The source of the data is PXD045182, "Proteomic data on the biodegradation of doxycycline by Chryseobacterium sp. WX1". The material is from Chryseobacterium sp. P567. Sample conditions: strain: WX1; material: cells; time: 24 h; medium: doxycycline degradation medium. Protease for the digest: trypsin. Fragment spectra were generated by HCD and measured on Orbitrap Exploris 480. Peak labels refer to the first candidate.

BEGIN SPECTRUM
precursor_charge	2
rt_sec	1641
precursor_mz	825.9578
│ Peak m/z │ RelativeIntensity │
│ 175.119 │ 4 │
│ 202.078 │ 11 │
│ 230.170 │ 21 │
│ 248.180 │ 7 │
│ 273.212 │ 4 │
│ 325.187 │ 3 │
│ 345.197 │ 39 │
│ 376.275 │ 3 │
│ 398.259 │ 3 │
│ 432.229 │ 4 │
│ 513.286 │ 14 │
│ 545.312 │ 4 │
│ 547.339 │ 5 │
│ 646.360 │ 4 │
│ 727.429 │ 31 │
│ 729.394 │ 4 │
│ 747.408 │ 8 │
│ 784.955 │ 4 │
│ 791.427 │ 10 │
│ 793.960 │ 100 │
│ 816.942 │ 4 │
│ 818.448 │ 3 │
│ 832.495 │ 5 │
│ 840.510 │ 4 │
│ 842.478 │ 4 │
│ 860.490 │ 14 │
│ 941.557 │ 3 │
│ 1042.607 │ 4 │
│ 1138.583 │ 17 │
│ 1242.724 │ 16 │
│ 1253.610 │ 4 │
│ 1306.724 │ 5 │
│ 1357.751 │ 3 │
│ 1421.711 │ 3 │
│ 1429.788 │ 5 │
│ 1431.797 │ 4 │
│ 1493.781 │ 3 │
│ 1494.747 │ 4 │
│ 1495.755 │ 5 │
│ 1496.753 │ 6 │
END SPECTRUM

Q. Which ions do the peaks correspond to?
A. {"376.275": "y1 +K(+229.16)", "547.339": "y4 +GGG", "791.427": "y6 +PM(+15.99)", "1306.724": "y11", "345.197": "b1 +(+229.16)-N(+0.98)", "432.229": "b2 +S", "545.312": "b3 +L", "646.360": "b4 +T", "747.408": "b5 +T", "860.490": "b6 +L", "727.429": "y6-CH4SO", "840.510": "y7-CH4SO", "941.557": "y8-CH4SO", "1042.607": "y9-CH4SO", "1242.724": "y11-CH4SO", "729.394": "b5-H2O", "842.478": "b6-H2O", "832.495": "a6", "793.960": "p-CH4SO^2", "230.170": "tag ion"}

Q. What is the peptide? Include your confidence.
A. (+229.16)-N(+0.98)SLTTLPM(+15.99)GGGK(+229.16)
Estimated confidence: 98%
Other contenders: nothing close

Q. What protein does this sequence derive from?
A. Glutamate dehydrogenase (EG352_15625, A0A1Z3W798, Chryseobacterium indologenes), residues 120 to 131 (shared; other genes: 3).

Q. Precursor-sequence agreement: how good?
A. Error -3.2 ppm vs. calculated m/z 825.9605.

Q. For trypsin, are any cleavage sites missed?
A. Missed cleavages: none.

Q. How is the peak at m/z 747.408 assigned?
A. That's b5 at m/z 747.408, in other words the first 5 residues (NSLTT), charge 1+.